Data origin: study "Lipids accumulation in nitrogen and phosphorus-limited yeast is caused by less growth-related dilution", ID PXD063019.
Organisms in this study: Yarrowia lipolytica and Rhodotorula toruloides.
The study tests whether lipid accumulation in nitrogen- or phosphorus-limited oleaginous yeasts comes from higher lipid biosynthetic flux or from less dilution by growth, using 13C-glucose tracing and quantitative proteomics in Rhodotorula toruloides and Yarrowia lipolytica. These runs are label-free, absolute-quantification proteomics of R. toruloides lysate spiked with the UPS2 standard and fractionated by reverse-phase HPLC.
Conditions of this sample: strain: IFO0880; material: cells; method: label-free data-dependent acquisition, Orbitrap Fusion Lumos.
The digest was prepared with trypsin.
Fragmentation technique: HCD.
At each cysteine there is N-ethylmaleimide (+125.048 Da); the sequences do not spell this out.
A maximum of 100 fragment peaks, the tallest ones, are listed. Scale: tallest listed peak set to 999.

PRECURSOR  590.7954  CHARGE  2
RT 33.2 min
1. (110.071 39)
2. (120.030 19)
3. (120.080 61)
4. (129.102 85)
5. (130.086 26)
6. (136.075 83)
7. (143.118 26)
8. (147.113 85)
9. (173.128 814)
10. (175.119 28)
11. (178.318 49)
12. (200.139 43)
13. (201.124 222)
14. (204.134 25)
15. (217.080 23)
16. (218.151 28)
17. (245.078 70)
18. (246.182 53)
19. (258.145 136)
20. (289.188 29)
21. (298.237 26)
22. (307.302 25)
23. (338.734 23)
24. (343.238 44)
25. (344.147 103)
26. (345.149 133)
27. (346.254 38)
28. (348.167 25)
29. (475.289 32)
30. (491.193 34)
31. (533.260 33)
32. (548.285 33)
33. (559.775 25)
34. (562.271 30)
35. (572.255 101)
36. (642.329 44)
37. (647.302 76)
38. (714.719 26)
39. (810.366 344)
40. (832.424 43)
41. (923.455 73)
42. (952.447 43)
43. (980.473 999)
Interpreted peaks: y1-H2O 129.102, y1-NH3 130.086, Imm-Y 136.075, y1 147.113, a2 173.128, y2-H2O 200.139, b2 201.124, y2 218.151, int ED 245.078, b3 258.145, y3 289.188, y5 533.260, y6 647.302, y7 810.366, y8 923.455, y9 980.473
Proposed peptide: TVGLYNEDAAK
Est. probability: 99%
Elemental formula: C51H81N13O19
Precursor error: -0.8 ppm
Explained intensity: 73%
Backbone bonds with an ion: 8 of 10
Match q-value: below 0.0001